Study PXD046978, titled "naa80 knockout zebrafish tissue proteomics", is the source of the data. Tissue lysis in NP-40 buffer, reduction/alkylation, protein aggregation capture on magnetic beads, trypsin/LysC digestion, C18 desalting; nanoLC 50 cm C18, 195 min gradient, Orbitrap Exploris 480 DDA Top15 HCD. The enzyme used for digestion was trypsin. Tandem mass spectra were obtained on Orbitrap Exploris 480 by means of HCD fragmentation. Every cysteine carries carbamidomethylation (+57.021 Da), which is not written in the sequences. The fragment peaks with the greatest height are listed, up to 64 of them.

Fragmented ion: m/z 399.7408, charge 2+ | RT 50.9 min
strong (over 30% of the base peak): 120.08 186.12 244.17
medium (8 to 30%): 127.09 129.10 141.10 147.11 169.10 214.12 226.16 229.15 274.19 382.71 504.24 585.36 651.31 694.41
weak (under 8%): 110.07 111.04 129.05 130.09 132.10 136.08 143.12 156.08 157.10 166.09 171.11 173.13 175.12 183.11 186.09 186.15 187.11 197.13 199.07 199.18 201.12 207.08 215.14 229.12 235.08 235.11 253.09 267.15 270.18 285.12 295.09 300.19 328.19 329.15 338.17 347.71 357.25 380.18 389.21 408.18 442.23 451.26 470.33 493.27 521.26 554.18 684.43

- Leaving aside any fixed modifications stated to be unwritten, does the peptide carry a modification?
  None.

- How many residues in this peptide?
  7 residues in total.

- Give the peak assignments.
  y1-H2O (129.10) | y1-NH3 (130.09) | y1 (147.11) | a2 (186.12) | int. DL-CO (201.12) | b2 (214.12) | y2-H2O (226.16) | int. DL (229.12) | y2 (244.17) | int. VDL (328.19) | b3 (329.15) | y3 (357.25) | b4 (442.23) | y4 (470.33) | y5 (585.36) | y6 (684.43)

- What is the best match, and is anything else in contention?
  NVDLIPK
Conf.: 0.99
Competing matches: n/a

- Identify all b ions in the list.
  b2, b3 and b4.